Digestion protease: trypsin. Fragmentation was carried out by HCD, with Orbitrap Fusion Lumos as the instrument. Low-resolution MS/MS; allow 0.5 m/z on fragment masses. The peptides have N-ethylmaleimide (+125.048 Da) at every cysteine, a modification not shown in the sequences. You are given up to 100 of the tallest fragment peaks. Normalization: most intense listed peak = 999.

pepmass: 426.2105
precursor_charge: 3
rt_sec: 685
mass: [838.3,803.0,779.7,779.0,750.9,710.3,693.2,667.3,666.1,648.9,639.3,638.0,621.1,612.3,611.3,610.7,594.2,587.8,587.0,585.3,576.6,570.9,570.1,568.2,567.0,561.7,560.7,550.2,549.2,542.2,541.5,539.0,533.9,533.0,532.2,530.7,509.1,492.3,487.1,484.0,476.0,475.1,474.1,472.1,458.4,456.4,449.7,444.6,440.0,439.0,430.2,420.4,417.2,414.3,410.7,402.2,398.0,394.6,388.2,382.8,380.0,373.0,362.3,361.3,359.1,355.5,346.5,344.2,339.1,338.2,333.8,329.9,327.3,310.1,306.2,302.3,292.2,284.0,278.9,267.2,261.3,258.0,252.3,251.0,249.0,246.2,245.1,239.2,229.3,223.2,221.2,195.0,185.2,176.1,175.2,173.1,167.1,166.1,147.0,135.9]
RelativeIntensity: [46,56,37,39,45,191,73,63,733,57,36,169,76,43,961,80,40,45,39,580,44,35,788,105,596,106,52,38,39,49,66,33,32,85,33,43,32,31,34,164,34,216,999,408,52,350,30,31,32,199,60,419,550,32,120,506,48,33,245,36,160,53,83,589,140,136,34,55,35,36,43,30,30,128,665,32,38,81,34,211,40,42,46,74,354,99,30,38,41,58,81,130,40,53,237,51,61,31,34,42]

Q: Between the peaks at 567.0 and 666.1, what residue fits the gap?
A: Subtraction gives 99.1, which matches the residue mass of valine (V) (99.1).

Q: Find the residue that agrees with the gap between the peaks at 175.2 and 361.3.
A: Measured gap 186.1 versus residue mass 186.1: a match to tryptophan (W).

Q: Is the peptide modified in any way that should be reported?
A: No reportable modification.

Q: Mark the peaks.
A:
mz,ion
474.1,y3
611.3,y4
570.1,y9++
666.1,b6
306.2,b8+++ or y4++
567.0,b5
361.3,y2
402.2,b7++
420.4,p-H2O+++
175.2,y1
475.1,y3 isotope
439.0,b4
710.3,y5
484.0,y7++
355.5,y5++ or y8-H2O+++
195.0,b2
310.1,b3
568.2,b5 isotope
362.3,y2 isotope
284.0,b5++
667.3,b6 isotope
838.3,y6
612.3,y4 isotope
440.0,b4 isotope

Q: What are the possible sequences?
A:
1. HGDEQVHIWR (99%)

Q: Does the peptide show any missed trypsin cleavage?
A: Zero missed sites.

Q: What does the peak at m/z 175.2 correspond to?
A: You are looking at y1 at m/z 175.2, which corresponds to the last residue (R), charge 1+.

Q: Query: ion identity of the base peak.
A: The ion at m/z 474.1 is y3, corresponding to the last 3 residues (IWR), charge 1+.

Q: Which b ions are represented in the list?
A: b2, b3, b4, b5, b6 and b7.